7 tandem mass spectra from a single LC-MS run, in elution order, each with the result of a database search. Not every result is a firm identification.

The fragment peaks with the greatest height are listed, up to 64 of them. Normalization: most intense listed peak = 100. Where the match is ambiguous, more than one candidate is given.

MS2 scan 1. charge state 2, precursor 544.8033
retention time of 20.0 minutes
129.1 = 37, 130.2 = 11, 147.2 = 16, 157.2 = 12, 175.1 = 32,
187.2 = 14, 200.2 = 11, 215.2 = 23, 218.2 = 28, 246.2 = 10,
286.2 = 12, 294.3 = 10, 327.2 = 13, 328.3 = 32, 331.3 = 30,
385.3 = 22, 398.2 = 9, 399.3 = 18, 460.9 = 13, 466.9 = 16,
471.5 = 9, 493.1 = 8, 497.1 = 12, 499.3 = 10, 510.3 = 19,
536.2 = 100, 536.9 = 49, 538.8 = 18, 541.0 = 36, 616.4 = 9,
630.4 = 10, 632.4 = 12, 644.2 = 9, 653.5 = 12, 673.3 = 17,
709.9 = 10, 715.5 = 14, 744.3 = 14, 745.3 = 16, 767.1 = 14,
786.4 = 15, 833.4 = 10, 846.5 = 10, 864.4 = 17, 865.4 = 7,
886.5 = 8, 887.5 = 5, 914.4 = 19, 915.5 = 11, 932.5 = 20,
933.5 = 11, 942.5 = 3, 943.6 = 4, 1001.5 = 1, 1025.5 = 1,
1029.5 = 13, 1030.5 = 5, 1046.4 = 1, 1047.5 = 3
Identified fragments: {"175.1": "y1", "833.4": "y8", "932.5": "y9", "466.9": "y9 2+", "327.2": "b3", "398.2": "b4", "616.4": "b6", "715.5": "b7", "786.4": "b8", "914.4": "b9", "157.2": "y1-H2O", "286.2": "y2-NH3", "129.1": "a1", "886.5": "a9", "536.2": "prec-H2O 2+", "933.5": "y9 isotope"}
Potential peptides:
- RVAAMSVAQR (prob. 0.98)
Source protein: ATP-dependent RNA helicase DHX15 (Dhx15, O35286)

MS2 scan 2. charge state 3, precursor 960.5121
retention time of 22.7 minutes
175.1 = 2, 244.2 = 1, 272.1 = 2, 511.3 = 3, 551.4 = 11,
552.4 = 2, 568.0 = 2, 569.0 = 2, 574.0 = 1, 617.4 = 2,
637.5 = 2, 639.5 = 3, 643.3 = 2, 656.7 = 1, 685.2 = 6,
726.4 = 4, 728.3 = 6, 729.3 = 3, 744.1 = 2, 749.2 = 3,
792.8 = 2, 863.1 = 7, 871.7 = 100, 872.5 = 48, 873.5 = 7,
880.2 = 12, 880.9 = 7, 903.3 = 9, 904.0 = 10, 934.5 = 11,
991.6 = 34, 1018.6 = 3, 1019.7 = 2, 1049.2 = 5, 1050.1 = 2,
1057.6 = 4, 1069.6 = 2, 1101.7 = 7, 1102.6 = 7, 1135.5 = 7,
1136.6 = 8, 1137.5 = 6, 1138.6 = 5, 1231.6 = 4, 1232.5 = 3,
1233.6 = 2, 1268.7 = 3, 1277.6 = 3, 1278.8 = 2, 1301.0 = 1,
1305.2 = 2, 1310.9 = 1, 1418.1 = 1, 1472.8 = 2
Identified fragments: nothing assigned
Potential peptides: unassigned

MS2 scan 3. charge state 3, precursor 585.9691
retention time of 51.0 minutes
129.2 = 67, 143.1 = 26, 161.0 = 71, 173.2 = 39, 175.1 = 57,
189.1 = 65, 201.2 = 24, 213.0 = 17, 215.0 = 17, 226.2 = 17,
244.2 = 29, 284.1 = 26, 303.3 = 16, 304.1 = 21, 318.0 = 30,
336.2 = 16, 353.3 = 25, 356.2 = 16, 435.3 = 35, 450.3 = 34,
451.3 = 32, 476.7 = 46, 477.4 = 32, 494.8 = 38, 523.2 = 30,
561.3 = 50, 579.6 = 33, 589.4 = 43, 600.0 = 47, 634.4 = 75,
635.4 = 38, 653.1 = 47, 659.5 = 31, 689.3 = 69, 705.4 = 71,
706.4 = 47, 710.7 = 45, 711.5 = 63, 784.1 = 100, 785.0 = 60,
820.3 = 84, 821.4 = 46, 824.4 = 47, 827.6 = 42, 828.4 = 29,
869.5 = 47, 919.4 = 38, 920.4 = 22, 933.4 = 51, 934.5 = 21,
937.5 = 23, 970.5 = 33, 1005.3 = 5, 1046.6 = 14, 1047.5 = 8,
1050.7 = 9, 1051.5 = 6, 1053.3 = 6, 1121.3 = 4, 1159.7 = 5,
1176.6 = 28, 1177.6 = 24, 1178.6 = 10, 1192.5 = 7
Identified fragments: nothing assigned
Potential peptides: not identified

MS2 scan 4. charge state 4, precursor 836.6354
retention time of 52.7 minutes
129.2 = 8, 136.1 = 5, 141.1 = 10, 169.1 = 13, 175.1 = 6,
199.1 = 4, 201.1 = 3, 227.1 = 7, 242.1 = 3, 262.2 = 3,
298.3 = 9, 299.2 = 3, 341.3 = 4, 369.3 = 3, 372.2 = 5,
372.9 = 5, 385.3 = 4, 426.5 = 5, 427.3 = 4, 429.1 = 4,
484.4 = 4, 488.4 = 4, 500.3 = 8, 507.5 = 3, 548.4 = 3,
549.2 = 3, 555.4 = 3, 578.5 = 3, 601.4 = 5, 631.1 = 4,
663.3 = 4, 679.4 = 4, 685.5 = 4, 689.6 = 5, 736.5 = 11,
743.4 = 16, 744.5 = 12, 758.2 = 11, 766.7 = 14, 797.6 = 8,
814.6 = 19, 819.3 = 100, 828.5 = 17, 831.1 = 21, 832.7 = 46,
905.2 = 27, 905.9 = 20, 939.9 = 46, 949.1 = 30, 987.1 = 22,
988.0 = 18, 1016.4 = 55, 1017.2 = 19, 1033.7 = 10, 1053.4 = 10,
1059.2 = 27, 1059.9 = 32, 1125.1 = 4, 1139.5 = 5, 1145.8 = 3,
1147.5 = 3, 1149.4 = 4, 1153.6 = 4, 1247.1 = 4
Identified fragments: {"175.1": "y1", "488.4": "y4", "601.4": "y5", "484.4": "y8 2+", "548.4": "y9 2+", "1149.4": "y19 2+", "766.7": "y19 3+", "905.2": "y23 3+", "949.1": "y24 3+", "1016.4": "y26 3+", "169.1": "b2", "298.3": "b3", "385.3": "b4", "500.3": "b5", "631.1": "b6", "1125.1": "b20 2+", "141.1": "a2", "1059.2": "y27 3+ or b19-H2O 2+"}
Potential peptides:
- APESDMGDEDQDQERDAVFLKDNHLAIER (prob. 0.95)
Source protein: Band 4.1-like protein 1 (Epb41l1, Q9Z2H5)

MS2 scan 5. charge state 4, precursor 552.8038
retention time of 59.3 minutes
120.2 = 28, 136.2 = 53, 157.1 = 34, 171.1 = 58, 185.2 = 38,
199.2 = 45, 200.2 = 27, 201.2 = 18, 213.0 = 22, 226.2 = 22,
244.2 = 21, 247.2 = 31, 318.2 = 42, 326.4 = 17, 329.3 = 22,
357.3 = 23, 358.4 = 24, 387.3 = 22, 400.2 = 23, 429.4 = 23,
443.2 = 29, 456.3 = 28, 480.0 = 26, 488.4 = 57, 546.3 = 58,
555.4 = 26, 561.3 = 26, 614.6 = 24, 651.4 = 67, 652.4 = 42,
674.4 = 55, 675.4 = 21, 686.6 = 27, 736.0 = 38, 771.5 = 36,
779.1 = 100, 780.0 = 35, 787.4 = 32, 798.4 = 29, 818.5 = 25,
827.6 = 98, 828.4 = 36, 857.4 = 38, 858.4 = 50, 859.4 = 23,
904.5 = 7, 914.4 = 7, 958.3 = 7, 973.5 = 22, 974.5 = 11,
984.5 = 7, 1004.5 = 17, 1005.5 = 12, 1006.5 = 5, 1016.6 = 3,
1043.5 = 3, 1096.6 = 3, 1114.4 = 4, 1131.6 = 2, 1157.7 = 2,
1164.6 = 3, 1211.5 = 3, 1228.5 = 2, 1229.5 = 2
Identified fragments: nothing assigned
Potential peptides: unknown

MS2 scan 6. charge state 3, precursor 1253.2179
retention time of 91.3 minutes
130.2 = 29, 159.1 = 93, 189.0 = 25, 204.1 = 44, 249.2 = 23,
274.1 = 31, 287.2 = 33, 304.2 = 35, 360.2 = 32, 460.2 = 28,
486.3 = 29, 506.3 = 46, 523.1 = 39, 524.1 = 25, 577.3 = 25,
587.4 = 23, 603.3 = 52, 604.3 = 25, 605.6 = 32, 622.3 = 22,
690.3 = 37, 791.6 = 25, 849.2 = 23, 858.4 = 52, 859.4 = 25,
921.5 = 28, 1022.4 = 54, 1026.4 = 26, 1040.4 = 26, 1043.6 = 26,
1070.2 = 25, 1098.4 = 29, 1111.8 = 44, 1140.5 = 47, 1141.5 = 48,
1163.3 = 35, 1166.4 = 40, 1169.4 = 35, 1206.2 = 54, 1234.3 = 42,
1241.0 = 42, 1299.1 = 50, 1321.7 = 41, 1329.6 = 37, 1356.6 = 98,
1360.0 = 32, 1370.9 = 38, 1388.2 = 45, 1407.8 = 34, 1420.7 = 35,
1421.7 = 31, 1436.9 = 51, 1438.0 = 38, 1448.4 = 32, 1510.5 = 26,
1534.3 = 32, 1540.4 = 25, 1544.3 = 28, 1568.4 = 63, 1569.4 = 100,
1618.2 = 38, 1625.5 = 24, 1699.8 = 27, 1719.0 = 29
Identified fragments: nothing assigned
Potential peptides: none found

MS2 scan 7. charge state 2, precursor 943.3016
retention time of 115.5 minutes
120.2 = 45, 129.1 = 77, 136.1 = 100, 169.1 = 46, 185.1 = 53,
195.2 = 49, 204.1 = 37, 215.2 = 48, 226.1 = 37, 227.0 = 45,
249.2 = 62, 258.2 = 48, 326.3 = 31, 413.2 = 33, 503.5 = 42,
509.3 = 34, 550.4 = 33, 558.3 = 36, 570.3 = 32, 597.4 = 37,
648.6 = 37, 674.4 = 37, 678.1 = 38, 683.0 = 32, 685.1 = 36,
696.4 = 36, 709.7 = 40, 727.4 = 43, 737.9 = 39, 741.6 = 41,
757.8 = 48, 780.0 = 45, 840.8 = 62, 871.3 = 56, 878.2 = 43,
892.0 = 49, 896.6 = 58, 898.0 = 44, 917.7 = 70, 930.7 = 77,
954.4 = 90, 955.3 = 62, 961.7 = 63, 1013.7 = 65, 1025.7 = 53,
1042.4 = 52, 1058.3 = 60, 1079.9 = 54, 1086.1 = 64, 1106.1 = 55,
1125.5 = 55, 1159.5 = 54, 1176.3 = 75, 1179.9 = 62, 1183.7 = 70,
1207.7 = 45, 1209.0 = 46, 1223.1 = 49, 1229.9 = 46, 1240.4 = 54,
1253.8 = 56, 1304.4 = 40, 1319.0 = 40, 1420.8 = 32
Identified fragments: nothing assigned
Potential peptides: unknown

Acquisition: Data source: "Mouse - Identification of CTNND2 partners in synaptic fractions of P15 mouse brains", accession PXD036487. Species sampled: Mus musculus. The study seeks binding partners of the synaptic protein CTNND2 (delta-catenin) in developing synapses. Synaptic membrane fractions from postnatal day 15 mouse brains were immunoprecipitated with an anti-CTNND2 antibody or control rabbit IgG, and the bound proteins were identified by LC-MS/MS. Conditions of this sample: strain: Swiss; material: brain synaptic membrane fraction; time: postnatal day 15. Peptides were generated by digestion with trypsin. Peptides were fragmented with HCD and the spectra were recorded on Orbitrap Fusion. Fragments were measured at unit resolution, so match them within 0.5 m/z.